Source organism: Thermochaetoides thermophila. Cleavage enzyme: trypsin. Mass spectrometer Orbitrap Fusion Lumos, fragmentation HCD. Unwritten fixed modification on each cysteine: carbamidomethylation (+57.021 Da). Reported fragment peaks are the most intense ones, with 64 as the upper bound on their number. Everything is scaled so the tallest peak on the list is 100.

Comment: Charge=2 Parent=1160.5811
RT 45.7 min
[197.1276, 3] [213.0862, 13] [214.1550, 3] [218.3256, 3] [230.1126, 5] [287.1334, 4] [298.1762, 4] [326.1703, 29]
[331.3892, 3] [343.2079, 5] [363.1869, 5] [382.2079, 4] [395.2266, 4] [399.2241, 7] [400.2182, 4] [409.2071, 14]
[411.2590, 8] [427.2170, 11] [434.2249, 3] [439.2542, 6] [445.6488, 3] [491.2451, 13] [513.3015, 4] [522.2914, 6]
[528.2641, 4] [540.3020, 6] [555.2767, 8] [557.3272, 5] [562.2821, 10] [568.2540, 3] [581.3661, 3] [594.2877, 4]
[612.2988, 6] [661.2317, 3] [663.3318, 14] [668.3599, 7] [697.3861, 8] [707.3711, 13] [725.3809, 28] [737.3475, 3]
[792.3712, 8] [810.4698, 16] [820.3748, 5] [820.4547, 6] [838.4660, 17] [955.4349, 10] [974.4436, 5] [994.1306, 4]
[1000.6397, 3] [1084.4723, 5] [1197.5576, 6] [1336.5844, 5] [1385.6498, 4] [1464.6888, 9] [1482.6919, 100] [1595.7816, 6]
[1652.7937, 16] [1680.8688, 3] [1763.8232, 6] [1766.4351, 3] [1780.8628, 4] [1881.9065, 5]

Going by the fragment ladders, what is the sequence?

Given a precursor m/z of 1160.5811 and a charge of 2+, the neutral mass equals 2319.148 Da.

Stepping through the y ions from the C-terminus, beginning from water plus a proton (19.018):
y? 363.1869: +344.1691 = an unresolved gap
y? 434.2249: +71.0380 = A
y? 491.2451: +57.0202 = G
y? 562.2821: +71.0370 = A
y? 663.3318: +101.0497 = T
y? 792.3712: +129.0394 = E
y? 955.4349: +163.0637 = Y
y? 1084.4723: +129.0374 = E
y? 1197.5576: +113.0853 = L/I
y? 1385.6498: +188.0922 = a gap that may be S + T (this step gives no order)
y? 1482.6919: +97.0421 = P
y? 1595.7816: +113.0897 = L/I
y? 1652.7937: +57.0121 = G
y? 1780.8628: +128.0691 = Q
y? 1881.9065: +101.0437 = T
MH+ minus the last y ion: 438.25 = an unresolved gap

Start at 1.007 (a proton) and follow the b series from the N-terminus:
b? 326.1703: +325.1630 = an unresolved gap
b? 439.2542: +113.0839 = L/I
b? 540.3020: +101.0478 = T
b? 668.3599: +128.0579 = Q
b? 725.3809: +57.0210 = G
b? 838.4660: +113.0851 = L/I

Combined: (325.1630 Da)LTQGLP(188.0922 Da)LEYETAGA(344.1691 Da). These steps give only the mass of each gap. L stands for leucine or isoleucine, which have the same mass.

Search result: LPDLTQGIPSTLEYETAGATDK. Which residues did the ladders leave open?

LPD weighs 325.164, for the gap of 325.1630.
ST weighs 188.080, for the gap of 188.0922.
TDK weighs 344.170, for the gap of 344.1691.
Total: 2319.148 Da calculated, 2319.148 Da from the precursor.

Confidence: near certain, 99%
Fragment matches: 213.0862 internal PD; 230.1126 internal TQ; 287.1334 internal TQG; 298.1762 a3; 326.1703 b3; 363.1869 y3; 399.2241 internal IPST; 400.2182 internal LTQG; 411.2590 a4; 427.2170 internal PDLT; 434.2249 y4; 439.2542 b4; 491.2451 y5; 522.2914 b5-H2O; 528.2641 internal PSTLE; 540.3020 b5; 555.2767 internal PDLTQ; 562.2821 y6; 612.2988 internal PDLTQG; 663.3318 y7; 668.3599 b6; 697.3861 a7; 707.3711 b7-H2O; 725.3809 b7; 792.3712 y8; 810.4698 a8; 820.4547 b8-H2O; 838.4660 b8; 955.4349 y9; 1084.4723 y10; 1197.5576 y11; 1385.6498 y13; 1464.6888 y14-H2O; 1482.6919 y14; 1595.7816 y15; 1652.7937 y16; 1763.8232 y17-NH3; 1780.8628 y17; 1881.9065 y18